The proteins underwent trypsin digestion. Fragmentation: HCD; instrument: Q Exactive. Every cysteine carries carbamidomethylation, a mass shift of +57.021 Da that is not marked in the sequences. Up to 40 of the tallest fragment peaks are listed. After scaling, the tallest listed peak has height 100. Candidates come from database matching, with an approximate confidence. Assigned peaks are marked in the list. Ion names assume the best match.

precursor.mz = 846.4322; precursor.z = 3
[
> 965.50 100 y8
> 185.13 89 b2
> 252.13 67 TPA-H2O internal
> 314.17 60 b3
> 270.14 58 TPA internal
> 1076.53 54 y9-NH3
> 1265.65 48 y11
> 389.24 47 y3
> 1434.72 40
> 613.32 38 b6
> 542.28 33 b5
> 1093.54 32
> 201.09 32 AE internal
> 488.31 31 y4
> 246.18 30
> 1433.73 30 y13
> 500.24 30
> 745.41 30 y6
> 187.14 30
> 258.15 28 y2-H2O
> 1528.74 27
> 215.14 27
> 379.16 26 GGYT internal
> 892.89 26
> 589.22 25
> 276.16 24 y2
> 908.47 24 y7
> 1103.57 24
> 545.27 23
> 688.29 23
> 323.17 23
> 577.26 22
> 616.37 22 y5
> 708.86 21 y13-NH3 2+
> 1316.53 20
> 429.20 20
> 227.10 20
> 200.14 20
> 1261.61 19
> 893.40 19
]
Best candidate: LAELDALGGYTPATAQGYEQVLEK
Match confidence: high
Modifications: none
Molecular formula: C113H177N27O39
Error: +2.0 ppm
Backbone bonds with an ion: 13 of 23
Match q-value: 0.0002
Precursor neutral mass: 2536.275 Da